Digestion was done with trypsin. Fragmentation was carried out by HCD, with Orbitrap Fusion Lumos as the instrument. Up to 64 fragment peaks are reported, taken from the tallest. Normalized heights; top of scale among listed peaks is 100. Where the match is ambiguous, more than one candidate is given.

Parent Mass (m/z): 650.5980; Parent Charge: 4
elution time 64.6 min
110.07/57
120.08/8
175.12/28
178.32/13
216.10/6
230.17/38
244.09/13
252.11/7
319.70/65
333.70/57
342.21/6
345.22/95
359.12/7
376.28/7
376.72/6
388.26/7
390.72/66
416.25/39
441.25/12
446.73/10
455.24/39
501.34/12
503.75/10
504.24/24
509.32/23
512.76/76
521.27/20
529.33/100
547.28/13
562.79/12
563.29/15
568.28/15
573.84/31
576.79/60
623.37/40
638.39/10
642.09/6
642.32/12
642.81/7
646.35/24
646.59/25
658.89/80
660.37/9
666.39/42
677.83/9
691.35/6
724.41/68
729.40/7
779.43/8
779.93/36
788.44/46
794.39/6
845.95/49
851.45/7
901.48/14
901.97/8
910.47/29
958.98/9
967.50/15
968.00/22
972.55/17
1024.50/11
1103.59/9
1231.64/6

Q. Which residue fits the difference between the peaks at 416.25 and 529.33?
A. A gap of 113.08 fits leucine or isoleucine (L/I), residue mass 113.08.

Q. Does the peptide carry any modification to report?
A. Yes, the peptide is modified: a TMT 6/10/11-plex tag on the N-terminus and a TMT 6/10/11-plex tag on K12.

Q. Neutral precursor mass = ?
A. M = (m/z − 1.00728) × 4 = 2598.363 Da.

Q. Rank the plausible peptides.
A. (+229.16)-WLHNEDQMAVEK(+229.16)LSDGIR (99%)

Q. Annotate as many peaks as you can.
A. y(1) +R at 175.12, y(3) +GI at 345.22, y(5) +SD at 547.28, y(6) +L at 660.37, y(7)^2+ +K(+229.16) at 509.32, y(8)^2+ +E at 573.84, y(9)^2+ +V at 623.37, y(10)^2+ +A at 658.89, y(11)^2+ +M at 724.41, y(12)^2+ +Q at 788.44, y(13)^2+ +D at 845.95, y(14)^2+ +E at 910.47, y(15)^2+ +N at 967.50, b(1) +(+229.16)-W at 416.25, b(2) +L at 529.33, b(3) +H at 666.39, b(3)^2+ at 333.70, b(4)^2+ +N at 390.72, b(5)^2+ +E at 455.24, b(6) +D at 1024.50, b(6)^2+ at 512.76, b(7)^2+ +Q at 576.79, b(9)^2+ +MA at 677.83, y(12)-H2O^2+ at 779.43, y(12)-NH3^2+ at 779.93, y(15)-NH3^2+ at 958.98, b(5)-NH3^2+ at 446.73, b(6)-H2O^2+ at 503.75, b(6)-NH3^2+ at 504.24, b(7)-NH3^2+ at 568.28, a(1) at 388.26, a(2) at 501.34, a(3) at 638.39, prec-NH3^4+ at 646.35, int NE-CO at 216.10, int NE at 244.09, int HN at 252.11, int NED at 359.12, immonium H at 110.07, cleaved tag at 230.17, prec-NH3^4+ iso1 at 646.59, y(15)^2+ iso1 at 968.00

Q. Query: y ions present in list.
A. y1, y3, y5, y6, y7, y8, y9, y10, y11, y12, y13, y14 and y15.

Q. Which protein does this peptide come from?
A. Transaldolase (TALDO1, P37837), residues 296 to 313.

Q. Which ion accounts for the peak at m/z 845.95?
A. Ion: y(13)^2+. m/z: 845.95. Corresponds to the last 13 residues (DQMAVEKLSDGIR), charge 2+.